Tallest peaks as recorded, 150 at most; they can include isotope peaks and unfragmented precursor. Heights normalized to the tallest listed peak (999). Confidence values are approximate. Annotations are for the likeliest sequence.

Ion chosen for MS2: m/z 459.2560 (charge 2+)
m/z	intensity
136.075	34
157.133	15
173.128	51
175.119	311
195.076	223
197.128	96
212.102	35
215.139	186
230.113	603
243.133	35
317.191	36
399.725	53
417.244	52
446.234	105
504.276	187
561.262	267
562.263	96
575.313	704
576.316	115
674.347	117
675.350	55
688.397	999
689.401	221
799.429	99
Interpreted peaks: 175.119 y1+ +R, 417.244 y3+ +LQ[Deamidated], 504.276 y4+ +S, 575.313 y5+ +A, 688.397 y6+ +I, 230.113 b2+ +TQ, 799.429 y7-NH3+, 399.725 y7-H2O++, 212.102 b2-H2O+, 215.139 internal LQ[Deamidated]-CO, 243.133 internal LQ[Deamidated], 576.316 y5+ isotope, 689.401 y6+ isotope
Sequences that fit:
  TQIASLQ[Deamidated]R - 0.98
Precursor mass error: -0.4 ppm; Intensity explained: 77%; Cleavages seen: 5 of 7

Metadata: Digestion: trypsin. The instrument used was Q Exactive.